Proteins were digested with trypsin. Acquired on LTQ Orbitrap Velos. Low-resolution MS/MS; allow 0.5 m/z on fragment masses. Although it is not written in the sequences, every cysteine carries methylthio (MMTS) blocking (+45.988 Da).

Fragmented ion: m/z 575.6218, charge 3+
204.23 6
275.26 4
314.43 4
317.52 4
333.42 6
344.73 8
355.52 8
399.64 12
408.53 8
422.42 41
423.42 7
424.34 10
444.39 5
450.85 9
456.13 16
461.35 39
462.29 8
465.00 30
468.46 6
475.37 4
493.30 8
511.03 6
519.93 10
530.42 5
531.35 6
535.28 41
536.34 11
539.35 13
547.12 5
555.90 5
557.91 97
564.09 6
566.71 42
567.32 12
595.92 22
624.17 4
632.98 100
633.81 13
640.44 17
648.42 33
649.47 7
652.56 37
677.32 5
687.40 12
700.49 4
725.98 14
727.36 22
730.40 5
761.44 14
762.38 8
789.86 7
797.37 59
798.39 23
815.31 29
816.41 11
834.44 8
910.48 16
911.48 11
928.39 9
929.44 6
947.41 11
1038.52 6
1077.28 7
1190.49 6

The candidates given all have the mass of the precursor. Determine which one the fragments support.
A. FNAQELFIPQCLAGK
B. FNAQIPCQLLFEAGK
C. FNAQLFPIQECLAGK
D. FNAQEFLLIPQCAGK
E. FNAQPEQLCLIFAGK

Which one? E, FNAQPEQLCLIFAGK. Number of matched b and y ions: 7 for A, 6 for B, 6 for C, 9 for D and 21 for E.

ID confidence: 0.99
Assigned peaks:
y2: 204.23
y3: 275.26
y4: 422.42
y5: 535.28
y6: 648.42
y7: 797.37
y8: 910.48
y9: 1038.52
y9^2: 519.93
y11^2: 632.98
b4: 461.35
b6: 687.40
b7: 815.31
b8: 928.39
b8^2: 465.00
b9: 1077.28
b9^2: 539.35
b10: 1190.49
b10^2: 595.92
b11^2: 652.56
b12^2: 725.98
b13^2: 761.44
y8^2 or b8-H2O^2: 456.13
y4+i: 423.42
b4+i: 462.29
y5+i: 536.34
y6+i: 649.47
y7+i: 798.39
b7+i: 816.41
y8+i: 911.48
b8+i: 929.44